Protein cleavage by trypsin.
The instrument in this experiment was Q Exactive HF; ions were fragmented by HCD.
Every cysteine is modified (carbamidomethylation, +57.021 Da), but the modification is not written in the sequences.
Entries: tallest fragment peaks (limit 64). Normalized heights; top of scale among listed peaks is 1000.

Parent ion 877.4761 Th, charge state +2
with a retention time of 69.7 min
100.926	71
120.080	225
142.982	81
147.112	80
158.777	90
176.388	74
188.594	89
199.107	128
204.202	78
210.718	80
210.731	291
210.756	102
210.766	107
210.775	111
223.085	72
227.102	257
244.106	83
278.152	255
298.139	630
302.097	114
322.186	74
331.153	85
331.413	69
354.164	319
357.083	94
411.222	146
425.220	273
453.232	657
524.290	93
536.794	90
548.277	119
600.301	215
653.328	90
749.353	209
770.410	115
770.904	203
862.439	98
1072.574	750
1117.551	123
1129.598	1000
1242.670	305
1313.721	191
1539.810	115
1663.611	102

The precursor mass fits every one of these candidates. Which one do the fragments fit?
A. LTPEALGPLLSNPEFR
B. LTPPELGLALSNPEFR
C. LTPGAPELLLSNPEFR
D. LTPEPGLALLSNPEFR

A. Counting the matched b and y ions gives 11 for A, 6 for B, 6 for C and 7 for D.

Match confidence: 0.99
Annotation: 322.186: y2 | 548.277: y4 | 749.353: y6 | 862.439: y7 | 1072.574: y9 | 536.794: y9 2+ | 1129.598: y10 | 1242.670: y11 | 1313.721: y12 | 1539.810: y14 | 770.410: y14 2+ | 298.139: int(PEA) | 411.222: int(PEAL) | 120.080: imm F